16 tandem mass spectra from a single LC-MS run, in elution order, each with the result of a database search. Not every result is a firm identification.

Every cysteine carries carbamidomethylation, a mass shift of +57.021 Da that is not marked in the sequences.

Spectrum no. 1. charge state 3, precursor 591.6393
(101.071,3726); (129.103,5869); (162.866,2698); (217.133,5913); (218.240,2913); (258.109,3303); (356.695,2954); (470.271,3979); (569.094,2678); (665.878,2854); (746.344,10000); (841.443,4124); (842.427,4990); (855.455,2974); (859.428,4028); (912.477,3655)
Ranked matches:
1. KVQEVQEAINENNQK selected as M+2 [60%]
2. something unlisted [40%]
Assignments:
imm. Q: 101.071
y1-H2O: 129.103
y6: 746.344
b7: 841.443
y7: 859.428
b8: 912.477

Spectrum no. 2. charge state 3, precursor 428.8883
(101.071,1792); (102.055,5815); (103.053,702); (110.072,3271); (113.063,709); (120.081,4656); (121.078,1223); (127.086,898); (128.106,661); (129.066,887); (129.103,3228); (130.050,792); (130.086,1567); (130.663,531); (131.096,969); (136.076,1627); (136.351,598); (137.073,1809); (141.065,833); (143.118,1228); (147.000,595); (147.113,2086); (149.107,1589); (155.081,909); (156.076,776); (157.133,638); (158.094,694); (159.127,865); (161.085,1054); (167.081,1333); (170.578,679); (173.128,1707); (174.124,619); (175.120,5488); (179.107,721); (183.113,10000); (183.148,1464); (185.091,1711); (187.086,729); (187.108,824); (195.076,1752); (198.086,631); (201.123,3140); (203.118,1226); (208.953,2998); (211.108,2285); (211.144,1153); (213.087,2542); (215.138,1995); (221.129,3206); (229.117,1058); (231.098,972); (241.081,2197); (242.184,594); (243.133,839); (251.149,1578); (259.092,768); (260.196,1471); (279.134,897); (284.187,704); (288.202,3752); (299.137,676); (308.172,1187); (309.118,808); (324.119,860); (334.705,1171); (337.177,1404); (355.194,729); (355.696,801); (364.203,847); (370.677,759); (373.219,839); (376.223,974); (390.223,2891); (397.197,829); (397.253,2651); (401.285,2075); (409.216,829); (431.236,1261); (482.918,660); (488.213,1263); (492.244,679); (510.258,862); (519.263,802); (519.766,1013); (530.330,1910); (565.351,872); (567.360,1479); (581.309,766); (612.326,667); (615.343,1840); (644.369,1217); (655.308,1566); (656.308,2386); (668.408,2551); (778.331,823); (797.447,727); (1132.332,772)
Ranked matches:
1. EVEEETGIHIK selected as M+1 [99%]
Explained intensity: 27%
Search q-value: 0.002
Protein match: Nudix hydrolase domain-containing protein (LOC112291990, A0A2K1JCU7)
Assignments:
a1: 102.055
imm. H: 110.072
y1-H2O: 129.103
y1-NH3: 130.086
y1: 147.113
a2: 201.123
b2-H2O: 211.108
b2: 229.117
y2-H2O: 242.184
y2: 260.196
y5^2: 284.187
internal GIH: 308.172
y6^2: 334.705
y7-H2O^2: 390.223
y3: 397.253
internal TGIH: 409.216
y9-H2O^2: 519.263
y9-NH3^2: 519.766
y5: 567.360
y6: 668.408
y7: 797.447

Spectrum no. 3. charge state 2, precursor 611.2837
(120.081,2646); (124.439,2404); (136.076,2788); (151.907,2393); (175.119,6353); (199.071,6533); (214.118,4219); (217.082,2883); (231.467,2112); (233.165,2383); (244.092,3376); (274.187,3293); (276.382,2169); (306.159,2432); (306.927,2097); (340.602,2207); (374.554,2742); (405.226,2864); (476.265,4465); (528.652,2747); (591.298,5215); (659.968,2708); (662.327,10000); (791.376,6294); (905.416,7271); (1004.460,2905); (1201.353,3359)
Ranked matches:
1. ESVNEADAVMR selected as M+1 [99%]
Explained intensity: 61%
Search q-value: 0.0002
Assignments:
y1: 175.119
b2-H2O: 199.071
internal VN: 214.118
b2: 217.082
internal NE: 244.092
y2: 306.159
y3: 405.226
y4: 476.265
y5: 591.298
y6: 662.327
y7: 791.376
y8: 905.416

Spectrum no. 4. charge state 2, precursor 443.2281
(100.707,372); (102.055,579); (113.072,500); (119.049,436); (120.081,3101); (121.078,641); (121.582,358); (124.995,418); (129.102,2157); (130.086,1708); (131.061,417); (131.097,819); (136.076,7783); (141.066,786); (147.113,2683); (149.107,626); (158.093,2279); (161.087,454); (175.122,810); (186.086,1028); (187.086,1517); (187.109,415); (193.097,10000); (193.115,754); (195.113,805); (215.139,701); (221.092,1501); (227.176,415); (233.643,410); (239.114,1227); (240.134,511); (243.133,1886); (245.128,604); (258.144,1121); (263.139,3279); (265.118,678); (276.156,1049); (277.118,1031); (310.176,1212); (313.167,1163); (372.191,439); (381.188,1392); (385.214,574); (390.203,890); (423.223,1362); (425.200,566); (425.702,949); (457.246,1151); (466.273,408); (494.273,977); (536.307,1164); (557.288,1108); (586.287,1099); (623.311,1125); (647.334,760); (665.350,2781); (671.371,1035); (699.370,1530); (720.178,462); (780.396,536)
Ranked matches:
1. NALEFYK selected as M+1 [75%]
2. something unlisted [25%]
Assignments:
imm. E: 102.055
imm. F: 120.081
y1-H2O: 129.102
y1-NH3: 130.086
imm. Y: 136.076
y1: 147.113
a2: 158.093
b2: 186.086
y2: 310.176
internal LEF-H2O: 372.191
internal LEF: 390.203
y3: 457.246
y4: 586.287
y5: 699.370

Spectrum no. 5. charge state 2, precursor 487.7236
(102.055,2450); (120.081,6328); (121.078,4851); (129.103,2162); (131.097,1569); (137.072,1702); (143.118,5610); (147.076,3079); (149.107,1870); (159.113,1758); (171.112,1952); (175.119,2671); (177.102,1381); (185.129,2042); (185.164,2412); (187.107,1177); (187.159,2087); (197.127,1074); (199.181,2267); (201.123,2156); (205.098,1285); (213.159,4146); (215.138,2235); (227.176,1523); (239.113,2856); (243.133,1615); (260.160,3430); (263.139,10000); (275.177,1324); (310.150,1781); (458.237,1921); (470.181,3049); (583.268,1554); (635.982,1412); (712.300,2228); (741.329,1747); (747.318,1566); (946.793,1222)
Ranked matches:
1. THACIEPF [98%]
Explained intensity: 32%
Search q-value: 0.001
Assignments:
imm. E: 102.055
imm. F: 120.081
b2: 239.113
y2: 263.139
b3: 310.150
b4: 470.181
b5: 583.268
b6: 712.300

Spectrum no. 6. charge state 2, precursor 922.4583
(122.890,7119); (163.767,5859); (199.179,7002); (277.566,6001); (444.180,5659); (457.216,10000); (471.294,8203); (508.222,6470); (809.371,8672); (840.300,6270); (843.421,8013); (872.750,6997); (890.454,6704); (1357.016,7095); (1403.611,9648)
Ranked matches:
1. ILGGVGGQSCAGEEGPAGVK selected as M+1 [60%]
2. something unlisted [40%]
Assignments:
a2: 199.179
y5: 471.294
y9: 843.421
y15: 1403.611

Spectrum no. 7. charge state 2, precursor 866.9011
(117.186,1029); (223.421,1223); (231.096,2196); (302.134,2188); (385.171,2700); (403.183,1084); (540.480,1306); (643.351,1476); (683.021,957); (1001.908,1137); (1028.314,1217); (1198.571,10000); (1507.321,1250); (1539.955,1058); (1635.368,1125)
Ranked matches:
1. TEATMPEEEAPSNLGR selected as M+1 [90%]
Explained intensity: 66%
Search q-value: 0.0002
Protein match: Pyruvate kinase (LOC112289845, A9TCR0)
Assignments:
b2: 231.096
b3: 302.134
b4-H2O: 385.171
b4: 403.183
y6: 643.351
y11: 1198.571

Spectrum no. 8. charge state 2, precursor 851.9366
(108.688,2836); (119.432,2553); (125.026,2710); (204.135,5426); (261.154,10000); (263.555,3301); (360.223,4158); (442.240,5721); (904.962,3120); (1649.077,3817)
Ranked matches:
1. RVADIQDDTSEIVGGK [90%]
Explained intensity: 58%
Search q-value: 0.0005
Assignments:
y2: 204.135
y3: 261.154
y4: 360.223
b4: 442.240

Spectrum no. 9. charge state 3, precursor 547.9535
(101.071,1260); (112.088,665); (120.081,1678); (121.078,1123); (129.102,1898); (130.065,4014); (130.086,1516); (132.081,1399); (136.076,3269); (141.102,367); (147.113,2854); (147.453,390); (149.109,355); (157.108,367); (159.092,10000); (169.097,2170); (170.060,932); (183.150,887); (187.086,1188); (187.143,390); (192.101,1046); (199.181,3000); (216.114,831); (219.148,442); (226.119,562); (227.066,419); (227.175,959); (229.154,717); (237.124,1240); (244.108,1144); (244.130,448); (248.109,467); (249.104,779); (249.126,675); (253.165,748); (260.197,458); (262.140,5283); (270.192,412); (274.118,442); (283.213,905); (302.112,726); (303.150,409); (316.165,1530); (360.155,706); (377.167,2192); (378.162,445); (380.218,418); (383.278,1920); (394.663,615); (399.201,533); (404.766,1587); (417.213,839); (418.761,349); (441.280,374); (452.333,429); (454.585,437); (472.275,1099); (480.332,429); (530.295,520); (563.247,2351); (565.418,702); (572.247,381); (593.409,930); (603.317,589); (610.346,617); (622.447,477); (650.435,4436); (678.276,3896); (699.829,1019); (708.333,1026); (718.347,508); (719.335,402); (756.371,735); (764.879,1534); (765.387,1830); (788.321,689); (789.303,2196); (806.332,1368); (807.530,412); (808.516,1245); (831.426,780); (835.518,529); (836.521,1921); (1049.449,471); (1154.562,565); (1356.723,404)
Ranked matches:
1. IIRPIGWQDWDDK [99%]
Explained intensity: 60%
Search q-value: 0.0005
Assignments:
imm. Q: 101.071
imm. R-NH3: 112.088
y1-H2O: 129.102
y1-NH3: 130.086
y1: 147.113
imm. W: 159.092
a2: 199.181
internal GW-CO: 216.114
b2: 227.175
internal GW: 244.108
y2-H2O: 244.130
y2: 262.140
internal IR: 270.192
internal DW-CO: 274.118
internal DW: 302.112
y3: 377.167
b3: 383.278
y6-H2O^2: 394.663
b7^2: 418.761
a4: 452.333
b4: 480.332
y4: 563.247
a5: 565.418
b5: 593.409
b6: 650.435
y5: 678.276
y11-NH3^2: 699.829
y11^2: 708.333
y12-NH3^2: 756.371
y12^2: 764.879
y12^2 13C: 765.387
y6-H2O: 788.321
y6-NH3: 789.303
y6: 806.332
a7: 808.516
b7: 836.521

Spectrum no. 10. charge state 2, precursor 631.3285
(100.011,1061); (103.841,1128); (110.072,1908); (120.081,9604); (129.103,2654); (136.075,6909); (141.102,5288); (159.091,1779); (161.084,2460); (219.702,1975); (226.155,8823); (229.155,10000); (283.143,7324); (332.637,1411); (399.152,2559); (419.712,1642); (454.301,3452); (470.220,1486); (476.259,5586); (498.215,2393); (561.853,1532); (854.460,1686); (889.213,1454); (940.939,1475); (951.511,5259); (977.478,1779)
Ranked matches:
1. FYPADDVPKPL [85%]
2. something unlisted [15%]
Explained intensity: 69%
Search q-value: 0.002
Protein match: 60S ribosomal protein L6 (LOC112289157, A9S9Y8)
Assignments:
imm. F: 120.081
imm. Y: 136.075
internal PK: 226.155
y2: 229.155
a2: 283.143
internal PADD: 399.152
y4: 454.301
y9^2: 476.259
internal PADDV: 498.215
y8: 854.460
y9: 951.511

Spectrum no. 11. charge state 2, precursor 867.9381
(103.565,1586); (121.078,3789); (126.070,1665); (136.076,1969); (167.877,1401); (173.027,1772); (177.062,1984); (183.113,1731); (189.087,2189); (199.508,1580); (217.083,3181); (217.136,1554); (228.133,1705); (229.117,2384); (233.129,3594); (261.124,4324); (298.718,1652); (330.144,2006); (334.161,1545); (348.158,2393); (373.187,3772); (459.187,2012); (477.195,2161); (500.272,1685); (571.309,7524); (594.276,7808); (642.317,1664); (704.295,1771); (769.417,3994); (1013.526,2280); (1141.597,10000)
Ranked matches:
1. KEEIAPTPFQPYSEV [90%]
Explained intensity: 71%
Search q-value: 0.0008
Assignments:
imm. Y: 136.076
internal SE-CO: 189.087
internal SE: 217.083
y2-H2O: 229.117
internal PY-CO: 233.129
internal PY: 261.124
internal PYS-H2O: 330.144
y3: 334.161
internal PYS: 348.158
internal PFQ: 373.187
internal PYSE: 477.195
b4: 500.272
b5: 571.309
y5: 594.276
b7: 769.417
b9: 1013.526
b10: 1141.597

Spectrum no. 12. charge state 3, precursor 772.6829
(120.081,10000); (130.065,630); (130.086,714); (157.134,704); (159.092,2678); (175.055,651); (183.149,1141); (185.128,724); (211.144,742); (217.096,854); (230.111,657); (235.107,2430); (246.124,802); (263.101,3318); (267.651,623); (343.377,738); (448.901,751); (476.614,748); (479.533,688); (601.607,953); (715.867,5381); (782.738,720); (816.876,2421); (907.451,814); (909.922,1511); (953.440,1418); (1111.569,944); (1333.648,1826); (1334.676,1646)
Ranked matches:
1. FDFSWGDDAYHQETLENLK selected as M+1 [90%]
Explained intensity: 54%
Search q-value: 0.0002
Protein match: Pyruvate kinase (LOC112296103, A9T5Z0)
Assignments:
imm. F: 120.081
y1-NH3: 130.086
imm. W: 159.092
a2: 235.107
b2: 263.101
y14^2: 816.876
y15^2: 909.922
y16^2: 953.440
y9: 1111.569

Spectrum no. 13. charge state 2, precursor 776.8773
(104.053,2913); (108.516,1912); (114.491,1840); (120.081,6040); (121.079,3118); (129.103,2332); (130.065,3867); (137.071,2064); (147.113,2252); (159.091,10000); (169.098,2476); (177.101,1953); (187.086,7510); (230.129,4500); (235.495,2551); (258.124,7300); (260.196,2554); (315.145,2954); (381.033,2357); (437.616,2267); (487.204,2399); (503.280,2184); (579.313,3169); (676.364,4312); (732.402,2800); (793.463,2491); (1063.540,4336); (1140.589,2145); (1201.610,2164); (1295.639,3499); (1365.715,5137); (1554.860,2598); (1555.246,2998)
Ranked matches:
1. AWGFETNAPFGDIK [90%]
Explained intensity: 42%
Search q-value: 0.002
Assignments:
imm. F: 120.081
y1-H2O: 129.103
y1: 147.113
imm. W: 159.091
internal AP: 169.098
a2: 230.129
b2: 258.124
y2: 260.196
b3: 315.145
y5: 579.313
y6: 676.364

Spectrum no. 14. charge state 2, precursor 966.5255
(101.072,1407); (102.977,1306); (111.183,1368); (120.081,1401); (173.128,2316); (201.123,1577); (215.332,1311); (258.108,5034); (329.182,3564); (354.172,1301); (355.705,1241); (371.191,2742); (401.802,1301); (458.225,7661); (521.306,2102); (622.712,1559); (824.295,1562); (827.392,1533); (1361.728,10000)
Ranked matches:
1. SIQEIPTLETGEIVFQK [90%]
Explained intensity: 75%
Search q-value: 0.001
Protein match: Large ribosomal subunit protein bL31c (LOC112281585, A0A7I4DJV1)
Assignments:
imm. Q: 101.072
imm. F: 120.081
a2: 173.128
b2: 201.123
internal QE: 258.108
b3: 329.182
internal IQE: 371.191
b4: 458.225
y4: 521.306
y12: 1361.728

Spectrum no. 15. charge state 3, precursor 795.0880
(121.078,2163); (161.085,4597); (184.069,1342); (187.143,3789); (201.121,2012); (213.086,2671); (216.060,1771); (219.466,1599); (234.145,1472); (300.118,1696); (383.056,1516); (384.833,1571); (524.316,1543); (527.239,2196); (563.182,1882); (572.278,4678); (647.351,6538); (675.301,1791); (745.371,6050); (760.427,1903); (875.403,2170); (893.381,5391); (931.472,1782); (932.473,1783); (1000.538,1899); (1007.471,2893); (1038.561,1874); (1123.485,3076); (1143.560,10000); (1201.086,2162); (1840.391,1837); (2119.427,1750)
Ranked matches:
1. LSNLLGQTVELAPDSVGPEVESK selected as M+1 [60%]
2. something unlisted [40%]
Assignments:
b2: 201.121
y2: 234.145
internal PDS: 300.118
b5-NH3: 524.316
y11^2: 572.278
y7: 745.371
y9: 931.472
y9 13C: 932.473
b10-NH3: 1038.561
y11: 1143.560

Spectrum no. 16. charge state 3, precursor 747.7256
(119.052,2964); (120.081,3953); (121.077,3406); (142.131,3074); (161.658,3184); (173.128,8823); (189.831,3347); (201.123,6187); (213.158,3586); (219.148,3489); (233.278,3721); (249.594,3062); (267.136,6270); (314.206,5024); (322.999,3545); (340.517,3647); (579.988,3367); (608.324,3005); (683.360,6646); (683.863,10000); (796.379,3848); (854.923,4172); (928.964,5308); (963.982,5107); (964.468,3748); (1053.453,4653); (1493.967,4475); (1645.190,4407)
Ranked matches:
1. SIIAFVEDPDGYKFELIQR selected as M+1 [60%]
2. something unlisted [40%]
Assignments:
imm. F: 120.081
a2: 173.128
b2: 201.123
b3: 314.206
y11^2: 683.360
y11^2 13C: 683.863
y14^2: 854.923
y16^2: 963.982

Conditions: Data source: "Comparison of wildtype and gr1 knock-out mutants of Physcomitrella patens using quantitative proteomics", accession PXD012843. This sample is of Physcomitrium patens origin. 15N metabolic labelling of protonema, mill homogenisation, SDS extraction, FASP tryptic digestion; nanoLC C18 50 cm gradient on Q Exactive Plus, positive mode, top-12 HCD data-dependent acquisition. Sample details: material: protonema; treatment: high light; time: 1 h; mixed genotypes: wild type background (plastid roGFP2 sensor line) and gr1 knockout. The digest was prepared with trypsin. Fragmentation mode: HCD.